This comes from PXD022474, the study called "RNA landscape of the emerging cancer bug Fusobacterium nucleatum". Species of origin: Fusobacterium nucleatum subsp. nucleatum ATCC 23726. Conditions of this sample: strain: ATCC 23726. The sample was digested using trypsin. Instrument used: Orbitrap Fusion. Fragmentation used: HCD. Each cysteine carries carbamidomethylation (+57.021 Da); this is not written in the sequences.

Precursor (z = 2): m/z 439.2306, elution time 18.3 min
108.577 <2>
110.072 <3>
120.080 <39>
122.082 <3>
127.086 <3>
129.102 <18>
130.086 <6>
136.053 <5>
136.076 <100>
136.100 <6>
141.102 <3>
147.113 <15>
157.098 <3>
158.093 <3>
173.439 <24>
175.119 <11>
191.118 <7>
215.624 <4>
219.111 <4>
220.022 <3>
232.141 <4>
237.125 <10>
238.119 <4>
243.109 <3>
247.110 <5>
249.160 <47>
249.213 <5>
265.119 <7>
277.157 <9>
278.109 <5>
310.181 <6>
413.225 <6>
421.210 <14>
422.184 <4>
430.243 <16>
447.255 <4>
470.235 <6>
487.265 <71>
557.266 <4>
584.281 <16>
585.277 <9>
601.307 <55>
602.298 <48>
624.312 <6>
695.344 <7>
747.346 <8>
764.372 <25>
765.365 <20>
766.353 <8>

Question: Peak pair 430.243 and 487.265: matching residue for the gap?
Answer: The spacing of 57.022 matches glycine (G), whose residue mass is 57.021.

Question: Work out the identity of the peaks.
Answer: [(136.076, "imm(Y)"), (158.093, "y1-NH3"), (175.119, "y1"), (215.624, "y4++"), (232.141, "y2"), (249.160, "a2"), (277.157, "b2"), (430.243, "y4"), (470.235, "y5-NH3"), (487.265, "y5"), (584.281, "y6-NH3"), (601.307, "y6"), (747.346, "y7-NH3"), (764.372, "y7")]

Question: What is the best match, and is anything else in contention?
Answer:
* IYNGPTGR, 99%

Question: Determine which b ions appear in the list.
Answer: b2.

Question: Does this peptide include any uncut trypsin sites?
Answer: No missed cleavages.